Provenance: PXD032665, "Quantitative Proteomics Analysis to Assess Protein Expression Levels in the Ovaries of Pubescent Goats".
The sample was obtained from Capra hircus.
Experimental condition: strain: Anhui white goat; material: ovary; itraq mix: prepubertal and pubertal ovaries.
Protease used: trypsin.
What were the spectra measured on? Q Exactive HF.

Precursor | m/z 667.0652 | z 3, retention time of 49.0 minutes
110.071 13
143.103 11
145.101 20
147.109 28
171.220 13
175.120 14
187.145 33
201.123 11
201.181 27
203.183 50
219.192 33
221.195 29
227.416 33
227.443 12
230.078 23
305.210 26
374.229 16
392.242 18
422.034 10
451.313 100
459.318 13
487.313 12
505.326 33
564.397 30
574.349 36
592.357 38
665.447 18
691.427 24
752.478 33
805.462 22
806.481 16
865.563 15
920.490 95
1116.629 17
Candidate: (+304.21)-SLSVNDITLSTLK(+304.21) (confidence 99%)
Chemical formula: C74[13C]14H155N21[15N]2O28
Error: -4.2 ppm
Share of listed intensity explained: 60%
Bonds covered: 11 of 12
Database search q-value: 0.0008
Observed mass: 1998.174 Da
Peak labels:
110.071 13 ?
143.103 11 ?
145.101 20 ?
147.109 28 ?
171.220 13 ?
175.120 14 ?
187.145 33 ?
201.123 11 int. LS
201.181 27 ?
203.183 50 ?
219.192 33 ?
221.195 29 ?
227.416 33 ?
227.443 12 ?
230.078 23 int. ND
305.210 26 tag ion
374.229 16 ?
392.242 18 b1
422.034 10 ?
451.313 100 y1
459.318 13 ?
487.313 12 b2-H2O
505.326 33 b2
564.397 30 y2
574.349 36 b3-H2O
592.357 38 b3
665.447 18 y3
691.427 24 b4
752.478 33 y4
805.462 22 b5
806.481 16 ?
865.563 15 y5
920.490 95 b6
1116.629 17 b8-H2O